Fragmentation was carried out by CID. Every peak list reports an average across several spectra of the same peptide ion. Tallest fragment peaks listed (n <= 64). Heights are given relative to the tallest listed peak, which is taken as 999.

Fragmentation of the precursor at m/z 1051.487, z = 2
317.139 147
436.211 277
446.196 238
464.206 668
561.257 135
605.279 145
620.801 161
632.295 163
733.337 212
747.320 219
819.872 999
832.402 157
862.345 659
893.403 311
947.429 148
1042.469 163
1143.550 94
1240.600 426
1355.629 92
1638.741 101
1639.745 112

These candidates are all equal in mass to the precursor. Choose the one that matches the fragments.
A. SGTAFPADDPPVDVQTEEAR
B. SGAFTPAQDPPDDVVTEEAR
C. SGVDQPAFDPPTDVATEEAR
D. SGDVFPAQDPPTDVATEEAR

Best fit: A
Matched b and y ion counts: 17 for A, 6 for B, 1 for C and 1 for D.

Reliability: very high, 99%
Peak annotations: 605.279 is y5, 733.337 is y6, 832.402 is y7, 947.429 is y8, 1143.550 is y10, 1240.600 is y11, 620.801 is y11++, 1355.629 is y12, 1638.741 is y15, 819.872 is y15++, 893.403 is y16++, 317.139 is b4, 464.206 is b5, 561.257 is b6, 632.295 is b7, 747.320 is b8, 862.345 is b9, 446.196 is b5-H2O, 436.211 is a5, 1042.469 is precursor-H2O++, 1639.745 is y15 13C